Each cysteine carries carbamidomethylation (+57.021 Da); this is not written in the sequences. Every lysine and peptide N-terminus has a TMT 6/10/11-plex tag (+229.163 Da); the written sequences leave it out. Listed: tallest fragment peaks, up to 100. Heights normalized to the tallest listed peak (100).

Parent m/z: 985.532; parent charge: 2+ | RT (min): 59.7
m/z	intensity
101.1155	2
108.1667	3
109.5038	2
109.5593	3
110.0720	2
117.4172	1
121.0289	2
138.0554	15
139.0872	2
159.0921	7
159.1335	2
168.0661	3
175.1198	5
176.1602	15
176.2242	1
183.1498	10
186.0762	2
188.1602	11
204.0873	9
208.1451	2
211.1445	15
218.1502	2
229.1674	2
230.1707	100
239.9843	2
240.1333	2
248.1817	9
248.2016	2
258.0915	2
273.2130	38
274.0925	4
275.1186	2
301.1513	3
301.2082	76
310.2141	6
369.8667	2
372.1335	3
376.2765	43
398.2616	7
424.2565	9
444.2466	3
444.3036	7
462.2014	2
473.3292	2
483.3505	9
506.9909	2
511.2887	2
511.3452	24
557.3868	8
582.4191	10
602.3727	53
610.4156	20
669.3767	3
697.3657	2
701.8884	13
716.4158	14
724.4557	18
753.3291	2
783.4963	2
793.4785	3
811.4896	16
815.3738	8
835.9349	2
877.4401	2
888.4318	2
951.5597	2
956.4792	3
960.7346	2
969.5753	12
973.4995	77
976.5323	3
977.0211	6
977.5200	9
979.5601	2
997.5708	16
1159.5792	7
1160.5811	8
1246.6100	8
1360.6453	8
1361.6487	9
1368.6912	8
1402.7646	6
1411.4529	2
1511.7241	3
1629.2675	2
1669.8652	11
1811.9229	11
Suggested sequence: APLVNSWPCNPEK
Posterior probability: 99%
Calculated monoisotopic mass: 1969.0497 Da
Matched intensity: 78%
Bonds covered: 10 of 12
Protein match: phosphoenolpyruvate carboxykinase (GTP) (pck2, A0A669B557)
Location: 219-231
Measured neutral mass: 1969.049 Da
Marked peaks: Imm-W = 159.0921 | internal PL-CO = 183.1498 | internal PL = 211.1445 | whole tag = 230.1707 | internal PC = 258.0915 | a_1 = 273.2130 | internal VNS = 301.1513 | b_1 = 301.2082 | internal PLV = 310.2141 | internal PCN = 372.1335 | y_1 = 376.2765 | b_2 = 398.2616 | internal PLVN = 424.2565 | a_3 = 483.3505 | internal PLVNS = 511.2887 | b_3 = 511.3452 | a_4 = 582.4191 | y_3 = 602.3727 | b_4 = 610.4156 | internal PLVNSW = 697.3657 | y_4 = 716.4158 | b_5 = 724.4557 | a_6 = 783.4963 | b_6-H2O = 793.4785 | b_6 = 811.4896 | y_6-NH3 = 956.4792 | a_7 = 969.5753 | y_6 = 973.4995 | precursor-H2O^2+ = 976.5323 | precursor-NH3^2+ = 977.0211 | precursor-NH3^2+ 13C = 977.5200 | b_7-H2O = 979.5601 | b_7 = 997.5708 | y_7 = 1159.5792 | y_7 13C = 1160.5811 | y_8 = 1246.6100 | y_9 = 1360.6453 | y_9 13C = 1361.6487 | b_10 = 1368.6912 | y_12 = 1669.8652

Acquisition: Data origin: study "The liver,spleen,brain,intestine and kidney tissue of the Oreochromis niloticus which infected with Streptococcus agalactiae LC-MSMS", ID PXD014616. Sampled organism(s): Oreochromis niloticus niloticus. Conditions of this sample: fraction: 5. Proteolysis: trypsin. Which instrument and fragmentation? Q Exactive and HCD.